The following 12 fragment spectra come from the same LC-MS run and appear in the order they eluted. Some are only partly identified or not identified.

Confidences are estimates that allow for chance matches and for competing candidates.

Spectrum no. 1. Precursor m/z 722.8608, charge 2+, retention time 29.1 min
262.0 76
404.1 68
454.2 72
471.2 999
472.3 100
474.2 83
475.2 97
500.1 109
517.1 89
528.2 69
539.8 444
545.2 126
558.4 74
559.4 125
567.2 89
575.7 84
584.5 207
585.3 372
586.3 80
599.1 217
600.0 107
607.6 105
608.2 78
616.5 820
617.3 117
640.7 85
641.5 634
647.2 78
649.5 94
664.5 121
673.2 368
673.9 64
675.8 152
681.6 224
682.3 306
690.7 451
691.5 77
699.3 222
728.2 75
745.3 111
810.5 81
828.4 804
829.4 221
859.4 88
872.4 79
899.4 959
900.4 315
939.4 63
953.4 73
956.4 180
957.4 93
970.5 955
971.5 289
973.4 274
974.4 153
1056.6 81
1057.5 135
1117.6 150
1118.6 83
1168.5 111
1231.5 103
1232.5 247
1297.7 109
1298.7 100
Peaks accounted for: y4 = 471.2; y8 = 899.4; y9 = 970.5; y7 = 828.4; y5 = 585.3; y12++ = 673.2; y8 M+1 = 900.4; y6-NH3 = 682.3; y9 M+1 = 971.5; y11 = 1232.5; y6 = 699.3; y7 M+1 = 829.4; b9-H2O = 956.4; b9 = 974.4; y10 = 1117.6; y10++ = 559.4; y12-H2O++ = 664.5; b11-NH3 = 1168.5; y4 M+1 = 472.3; b4 = 475.2; y5-H2O = 567.2; y10 M+1 = 1118.6; y5 M+1 = 586.3; b7-H2O = 728.2; y9-NH3 = 953.4; y4-NH3 = 454.2; b5-H2O = 528.2
Best hit: VLN[+0.9840]M[+15.9949]AAENNPNIK, strong, 95%
Theoretical neutral mass: 1443.7028 Da | Backbone bonds with an ion: 9 of 12 | Measured neutral mass: 1443.707 Da

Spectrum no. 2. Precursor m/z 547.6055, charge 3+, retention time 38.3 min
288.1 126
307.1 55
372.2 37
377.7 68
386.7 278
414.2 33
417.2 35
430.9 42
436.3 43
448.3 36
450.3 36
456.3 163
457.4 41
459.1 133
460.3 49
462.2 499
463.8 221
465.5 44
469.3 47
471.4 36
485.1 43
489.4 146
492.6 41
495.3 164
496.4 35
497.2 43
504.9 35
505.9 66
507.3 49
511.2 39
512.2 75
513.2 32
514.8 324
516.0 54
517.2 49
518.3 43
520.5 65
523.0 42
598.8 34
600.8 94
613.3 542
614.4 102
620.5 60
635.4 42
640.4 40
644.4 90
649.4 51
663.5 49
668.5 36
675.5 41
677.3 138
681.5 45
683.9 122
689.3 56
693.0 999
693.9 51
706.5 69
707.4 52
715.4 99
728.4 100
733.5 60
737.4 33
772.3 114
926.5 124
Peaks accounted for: y12++ = 693.0; y5 = 613.3; y12+++ = 462.2; b9++ = 514.8; y8++ = 463.8; y13+++ = 495.3; b12++ = 677.3; y2 = 288.1; y8 = 926.5; y12-H2O++ = 683.9; y5 M+1 = 614.4; y6 = 728.4; b6 = 715.4; y10++ = 600.8; y11++ = 644.4; y3 = 417.2
Best hit: [+27.9949]-EVPSHHPTDPVELR, moderate, 80%
Measured neutral mass: 1639.795 Da

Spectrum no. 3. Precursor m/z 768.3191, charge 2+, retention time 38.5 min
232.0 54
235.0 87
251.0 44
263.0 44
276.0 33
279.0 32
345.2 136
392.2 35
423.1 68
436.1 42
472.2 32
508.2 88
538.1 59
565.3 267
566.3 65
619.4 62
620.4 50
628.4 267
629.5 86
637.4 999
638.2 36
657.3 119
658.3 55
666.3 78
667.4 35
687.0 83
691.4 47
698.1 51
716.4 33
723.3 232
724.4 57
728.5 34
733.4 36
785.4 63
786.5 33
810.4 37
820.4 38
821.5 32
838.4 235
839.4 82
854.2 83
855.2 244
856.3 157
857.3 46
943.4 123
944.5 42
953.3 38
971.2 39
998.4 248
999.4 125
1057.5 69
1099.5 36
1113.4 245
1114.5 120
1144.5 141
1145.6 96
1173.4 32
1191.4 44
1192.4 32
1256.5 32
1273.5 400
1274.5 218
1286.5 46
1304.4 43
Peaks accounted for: y11++ = 637.4; y11 = 1273.5; y11-H2O++ = 628.4; y5 = 565.3; y9 = 998.4; y10 = 1113.4; y8 = 838.4; y7 = 723.3; y11 M+1 = 1274.5; y3 = 345.2; y9 M+1 = 999.4; y10 M+1 = 1114.5; y4 = 508.2; a2 = 235.0; y12++ = 687.0; y8 M+1 = 839.4; y6 = 666.3; b3 = 423.1; y5 M+1 = 566.3; b4 = 538.1; y7 M+1 = 724.4; y2 = 232.0; b5 = 698.1; b11-H2O = 1286.5; b10 = 1191.4; b2 = 263.0; b11 = 1304.4; b8 = 971.2; b8-H2O = 953.3; y8-H2O = 820.4; y6 M+1 = 667.4; b10-H2O = 1173.4; y11-NH3 = 1256.5; b10 M+1 = 1192.4
Best hit: YVC[+57.0215]DC[+57.0215]S[+27.9949]GTGYLGR, strong, 85%
Theoretical neutral mass: 1534.6181 Da | Backbone bonds with an ion: 11 of 12 | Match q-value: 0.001 | Measured neutral mass: 1534.624 Da

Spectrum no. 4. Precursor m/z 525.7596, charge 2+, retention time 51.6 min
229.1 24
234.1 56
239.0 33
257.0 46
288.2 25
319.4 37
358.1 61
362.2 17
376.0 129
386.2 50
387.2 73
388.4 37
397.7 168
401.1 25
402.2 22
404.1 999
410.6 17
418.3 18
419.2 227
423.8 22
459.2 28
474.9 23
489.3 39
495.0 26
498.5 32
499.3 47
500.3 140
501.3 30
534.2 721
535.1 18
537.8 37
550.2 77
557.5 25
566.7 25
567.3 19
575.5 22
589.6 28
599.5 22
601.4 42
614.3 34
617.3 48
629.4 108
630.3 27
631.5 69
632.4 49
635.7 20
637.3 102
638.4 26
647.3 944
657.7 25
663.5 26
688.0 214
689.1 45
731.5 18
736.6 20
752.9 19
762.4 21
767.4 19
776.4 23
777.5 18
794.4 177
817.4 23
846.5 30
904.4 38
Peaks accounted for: b3 = 404.1; y6 = 647.3; y5 = 534.2; y4 = 419.2; y7 = 794.4; y7++ = 397.7; y2 = 234.1; b3-H2O = 386.2; b4-H2O = 499.3; b2 = 257.0; b8 = 904.4; b5-H2O = 614.3; b2-H2O = 239.0; y4-H2O = 401.1; a2 = 229.1; b7 = 817.4; y7-H2O = 776.4; y5 M+1 = 535.1; y3 = 362.2
Best hit: [+27.9949]-DLFIDGQSK, moderate, 75%
Measured neutral mass: 1049.505 Da

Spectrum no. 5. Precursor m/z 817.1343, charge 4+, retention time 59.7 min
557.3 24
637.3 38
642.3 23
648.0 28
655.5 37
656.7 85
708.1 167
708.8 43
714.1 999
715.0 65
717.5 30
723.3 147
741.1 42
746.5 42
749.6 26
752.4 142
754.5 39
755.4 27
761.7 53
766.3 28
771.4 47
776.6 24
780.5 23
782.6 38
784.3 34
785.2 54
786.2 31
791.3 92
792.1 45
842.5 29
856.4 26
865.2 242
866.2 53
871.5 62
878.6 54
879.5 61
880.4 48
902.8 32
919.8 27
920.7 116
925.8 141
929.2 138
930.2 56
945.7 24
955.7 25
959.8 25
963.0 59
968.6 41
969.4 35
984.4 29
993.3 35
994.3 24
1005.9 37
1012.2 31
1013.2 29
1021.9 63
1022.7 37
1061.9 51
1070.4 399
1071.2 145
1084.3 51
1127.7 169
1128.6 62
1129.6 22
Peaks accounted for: y18+++ or y6 = 714.1; y18++ = 1070.4; y14++ = 865.2; y19++ = 1127.7; y19+++ = 752.4; y23+++ = 925.8; y15++ = 929.2; y13++ = 791.3; b6 = 784.3
Best hit: FSQEYES[+27.9949]IDPGQQFTWEHSNLEVNKPK, moderate, 80%
Measured neutral mass: 3264.508 Da

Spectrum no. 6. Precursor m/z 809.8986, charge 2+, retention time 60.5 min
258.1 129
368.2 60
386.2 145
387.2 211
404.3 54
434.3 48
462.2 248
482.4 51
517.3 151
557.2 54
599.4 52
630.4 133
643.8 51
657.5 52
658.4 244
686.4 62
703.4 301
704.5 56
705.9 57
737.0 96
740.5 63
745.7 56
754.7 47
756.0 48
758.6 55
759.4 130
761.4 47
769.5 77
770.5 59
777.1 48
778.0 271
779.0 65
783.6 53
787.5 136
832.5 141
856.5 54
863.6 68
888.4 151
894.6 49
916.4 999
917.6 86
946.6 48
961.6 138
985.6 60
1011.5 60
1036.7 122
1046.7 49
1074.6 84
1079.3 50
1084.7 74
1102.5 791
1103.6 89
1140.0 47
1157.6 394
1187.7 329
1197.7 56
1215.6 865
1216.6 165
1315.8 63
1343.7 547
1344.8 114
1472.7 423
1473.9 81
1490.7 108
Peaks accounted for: b7 = 916.4; b9 = 1215.6; b8 = 1102.5; b10 = 1343.7; b11 = 1472.7; y9 = 1157.6; y5 = 703.4; b3 = 462.2; b5 = 658.4; y3-NH3 = 387.2; b9 M+1 = 1216.6; y4 = 517.3; y3-H2O = 386.2; y6 = 832.5; y7 = 961.6; b6 = 787.5; a5 = 630.4; a6 = 759.4; y2-H2O = 258.1; b10 M+1 = 1344.8; b11++ = 737.0; b8 M+1 = 1103.6; b7 M+1 = 917.6; a8 = 1074.6; b11 M+1 = 1473.9; b6-H2O = 769.5; a10 = 1315.8; y5-NH3 = 686.4; y5 M+1 = 704.5; b9-H2O = 1197.7; y3 = 404.3; y10++ = 657.5; a3 = 434.3
Best hit: [+27.9949]-YNRPVEEWLQEK, strong, 90%
Theoretical neutral mass: 1617.7787 Da | Backbone bonds with an ion: 9 of 11 | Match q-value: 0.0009 | Measured neutral mass: 1617.783 Da

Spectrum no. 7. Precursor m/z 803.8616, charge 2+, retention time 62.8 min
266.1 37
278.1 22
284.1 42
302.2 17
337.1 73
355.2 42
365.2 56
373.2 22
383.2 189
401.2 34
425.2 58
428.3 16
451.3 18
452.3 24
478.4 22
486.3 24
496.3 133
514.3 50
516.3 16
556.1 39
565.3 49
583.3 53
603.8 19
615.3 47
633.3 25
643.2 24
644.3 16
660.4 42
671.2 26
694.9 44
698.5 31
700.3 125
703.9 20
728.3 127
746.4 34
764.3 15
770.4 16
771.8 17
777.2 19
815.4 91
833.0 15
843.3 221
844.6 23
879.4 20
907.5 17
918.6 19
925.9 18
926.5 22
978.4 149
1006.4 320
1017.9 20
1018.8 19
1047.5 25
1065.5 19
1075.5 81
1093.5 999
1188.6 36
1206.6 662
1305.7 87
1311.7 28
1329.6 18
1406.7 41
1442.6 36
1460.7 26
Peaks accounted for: y9 = 1093.5; y10 = 1206.6; y8 = 1006.4; y7 = 843.3; b4-H2O = 383.2; b5-H2O = 496.3; y6 = 728.3; y11 = 1305.7; y9-H2O = 1075.5; y3 = 425.2; b6-H2O = 583.3; b5 = 514.3; y12-H2O++ = 694.9; b3-H2O = 284.1; y12 = 1406.7; y4 = 556.1; y10-H2O = 1188.6; b13-H2O = 1442.6; b7-H2O = 746.4; b4 = 401.2; b12-H2O = 1311.7; y5 = 671.2; a5 = 486.3; a4 = 373.2; y2 = 278.1; b8 = 879.4; b12 = 1329.6
Best hit: EATVLSYDGS[+27.9949]MFMK, strong, 90%
Theoretical neutral mass: 1605.7055 Da | Backbone bonds with an ion: 11 of 13 | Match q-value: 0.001 | Measured neutral mass: 1605.709 Da

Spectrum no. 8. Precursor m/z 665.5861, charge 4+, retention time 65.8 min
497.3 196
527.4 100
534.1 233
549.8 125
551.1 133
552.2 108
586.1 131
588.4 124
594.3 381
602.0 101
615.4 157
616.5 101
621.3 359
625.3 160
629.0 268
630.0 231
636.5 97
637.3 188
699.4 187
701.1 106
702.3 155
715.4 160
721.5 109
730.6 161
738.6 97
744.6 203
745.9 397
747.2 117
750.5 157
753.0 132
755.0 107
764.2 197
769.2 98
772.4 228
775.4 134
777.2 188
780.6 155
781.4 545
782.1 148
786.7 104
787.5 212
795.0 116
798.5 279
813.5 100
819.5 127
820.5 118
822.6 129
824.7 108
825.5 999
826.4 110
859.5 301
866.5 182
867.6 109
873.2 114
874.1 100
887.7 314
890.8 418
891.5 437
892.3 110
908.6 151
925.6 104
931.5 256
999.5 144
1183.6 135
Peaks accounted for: y14++ = 781.4; y13++ = 745.9; y17++ = 887.7; y16++ = 859.5; b8 = 798.5; b14++ or y11++ = 629.0; y18++ = 931.5; y4 = 497.3; b7 = 699.4; b6-NH3 = 625.3; b11 = 999.5
Best hit: TPVDQTGVSGGVASFIC[+71.0371]QATGDPRPK, very weak, 35%
Measured neutral mass: 2658.315 Da

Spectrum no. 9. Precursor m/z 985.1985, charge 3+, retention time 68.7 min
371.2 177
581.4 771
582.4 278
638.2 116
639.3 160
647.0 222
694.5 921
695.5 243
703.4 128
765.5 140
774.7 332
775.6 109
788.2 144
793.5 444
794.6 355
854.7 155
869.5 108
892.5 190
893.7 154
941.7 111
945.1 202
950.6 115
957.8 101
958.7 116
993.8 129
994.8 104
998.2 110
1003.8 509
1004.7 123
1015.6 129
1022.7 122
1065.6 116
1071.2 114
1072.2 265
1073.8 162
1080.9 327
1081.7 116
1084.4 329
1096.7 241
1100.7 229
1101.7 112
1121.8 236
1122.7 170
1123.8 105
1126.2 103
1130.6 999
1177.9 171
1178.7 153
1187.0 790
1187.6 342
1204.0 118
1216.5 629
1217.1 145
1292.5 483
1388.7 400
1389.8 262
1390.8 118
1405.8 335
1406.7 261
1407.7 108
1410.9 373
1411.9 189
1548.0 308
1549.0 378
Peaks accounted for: b21++ = 1130.6; y6 = 694.5; b22++ = 1187.0; y5 = 581.4; b24++ = 1292.5; y7 = 793.5; y14 = 1549.0; b13 = 1405.8; y14++ = 774.7; b20++ = 1080.9; y5 M+1 = 582.4; b20-H2O++ = 1072.2; b13 M+1 = 1406.7; y6 M+1 = 695.5; b21-H2O++ = 1121.8; b12++ = 647.0; y8 = 892.5; y3 = 371.2; y10 = 1122.7; y9 = 993.8; b13++ = 703.4; b19-H2O++ = 1022.7; y10 M+1 = 1123.8; y9 M+1 = 994.8
Best hit: QHLGQQGADEEVIPVTQ[+0.9840]ETVVLPIPVR, very weak, 25%; or QHLGQQGADEEVIPVTQETVVLPIPVR picked at isotope +1, very weak, 20%; or Q[+0.9840]HLGQQGADEEVIPVTQETVVLPIPVR, very weak, 20%; or QHLGQ[+0.9840]QGADEEVIPVTQETVVLPIPVR, very weak, 10%
Measured neutral mass: 2952.574 Da

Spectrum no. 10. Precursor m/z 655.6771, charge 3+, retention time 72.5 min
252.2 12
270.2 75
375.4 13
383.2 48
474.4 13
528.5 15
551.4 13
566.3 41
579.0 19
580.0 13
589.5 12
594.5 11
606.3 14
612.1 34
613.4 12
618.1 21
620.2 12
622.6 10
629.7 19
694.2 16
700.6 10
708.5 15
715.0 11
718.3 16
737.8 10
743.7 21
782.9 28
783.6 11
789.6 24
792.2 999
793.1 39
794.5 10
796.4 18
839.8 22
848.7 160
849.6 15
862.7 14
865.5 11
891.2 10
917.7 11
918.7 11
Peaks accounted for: y14++ = 792.2; y15++ = 848.7; b3 = 383.2; y15+++ = 566.3; y14-H2O++ = 782.9; y7 = 789.6; y13++ = 743.7
Best hit: [+27.9949]-IQLPVVMHTEAEDVSLR, strong, 85%
Theoretical neutral mass: 1964.0037 Da | Backbone bonds with an ion: 4 of 16 | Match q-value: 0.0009 | Measured neutral mass: 1964.009 Da

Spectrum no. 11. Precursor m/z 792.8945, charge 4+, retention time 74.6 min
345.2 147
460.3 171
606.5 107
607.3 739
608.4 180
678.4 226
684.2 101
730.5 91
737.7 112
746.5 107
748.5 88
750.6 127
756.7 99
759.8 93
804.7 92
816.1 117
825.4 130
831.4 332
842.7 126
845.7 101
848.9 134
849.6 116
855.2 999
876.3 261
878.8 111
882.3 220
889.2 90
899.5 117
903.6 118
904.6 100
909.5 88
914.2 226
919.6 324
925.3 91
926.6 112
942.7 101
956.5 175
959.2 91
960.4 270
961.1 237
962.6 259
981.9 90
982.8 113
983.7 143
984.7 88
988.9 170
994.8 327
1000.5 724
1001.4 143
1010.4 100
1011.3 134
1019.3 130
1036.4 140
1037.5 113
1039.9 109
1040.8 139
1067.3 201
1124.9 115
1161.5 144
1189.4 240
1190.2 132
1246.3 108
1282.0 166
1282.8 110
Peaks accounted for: b22+++ = 855.2; y5 = 607.3; y25+++ = 1000.5; b21+++ = 831.4; y23+++ = 919.6; y6 = 678.4; b18++ = 1067.3; y5 M+1 = 608.4; y4 = 460.3; y3 = 345.2; y9 = 1036.4; y18++ = 1040.8; b19++ = 1124.9; y9 M+1 = 1037.5; y16++ or b8 = 926.6; b21++ = 1246.3; b8-NH3 = 909.5
Best hit: GLNQLTWLYLDHNHISNIDENAFN[+0.9840]GIR, very strong, 98%
Theoretical neutral mass: 3167.5425 Da | Backbone bonds with an ion: 9 of 26 | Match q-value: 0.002 | Measured neutral mass: 3167.549 Da

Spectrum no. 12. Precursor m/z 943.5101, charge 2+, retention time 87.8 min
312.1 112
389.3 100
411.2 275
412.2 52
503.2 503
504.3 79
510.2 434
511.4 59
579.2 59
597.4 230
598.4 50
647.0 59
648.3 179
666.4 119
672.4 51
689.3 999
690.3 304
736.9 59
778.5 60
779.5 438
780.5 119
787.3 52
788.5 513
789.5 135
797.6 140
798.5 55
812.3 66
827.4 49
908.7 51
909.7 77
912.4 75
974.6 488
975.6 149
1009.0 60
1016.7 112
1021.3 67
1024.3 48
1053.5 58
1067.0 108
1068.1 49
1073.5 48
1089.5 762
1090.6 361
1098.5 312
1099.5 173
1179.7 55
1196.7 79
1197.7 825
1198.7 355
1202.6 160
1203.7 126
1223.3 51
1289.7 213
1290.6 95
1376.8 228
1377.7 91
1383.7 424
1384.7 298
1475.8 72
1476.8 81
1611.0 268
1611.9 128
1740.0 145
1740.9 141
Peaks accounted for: y5 = 689.3; b11 = 1197.7; y8 = 1089.5; y6 = 788.5; y4 = 503.2; y7 = 974.6; b5 = 510.2; b12 = 1383.7; y8 M+1 = 1090.6; b11 M+1 = 1198.7; b10 = 1098.5; y5 M+1 = 690.3; b12 M+1 = 1384.7; b4 = 411.2; b14 = 1611.0; b6 = 597.4; y11 = 1376.8; y10 = 1289.7; b10 M+1 = 1099.5; y9 = 1202.6; y7 M+1 = 975.6; b15 = 1740.0; b15 M+1 = 1740.9; b8 = 797.6; y6 M+1 = 789.5; b14 M+1 = 1611.9; y9 M+1 = 1203.7; b7-H2O = 666.4; b3 = 312.1; y3 = 389.3; y10 M+1 = 1290.6; y11 M+1 = 1377.7; y12 M+1 = 1476.8; y4 M+1 = 504.3; y12 = 1475.8; b6-H2O = 579.2; b5 M+1 = 511.4; b11-H2O = 1179.7; b8 M+1 = 798.5; b4 M+1 = 412.2; y5-NH3 = 672.4; b6 M+1 = 598.4
Best hit: [+27.9949]-VAIVVSSLDWVWNLEK, strong, 90%
Theoretical neutral mass: 1884.9986 Da | Backbone bonds with an ion: 13 of 15 | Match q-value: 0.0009 | Measured neutral mass: 1885.006 Da

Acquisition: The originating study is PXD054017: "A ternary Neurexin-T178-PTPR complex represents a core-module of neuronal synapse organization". Species in the dataset: Mus musculus and Rattus norvegicus. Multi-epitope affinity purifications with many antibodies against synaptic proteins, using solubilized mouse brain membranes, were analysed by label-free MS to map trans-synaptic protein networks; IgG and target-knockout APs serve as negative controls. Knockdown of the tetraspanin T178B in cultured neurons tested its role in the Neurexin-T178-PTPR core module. Sample details: material: brain membrane fraction; treatment: affinity purification with anti-NRX1-3; method: Orbitrap Elite, CID top10. Peptides were produced with trypsin as the protease. Fragmented using CID. The fragment scans are low resolution (about ±0.5 m/z).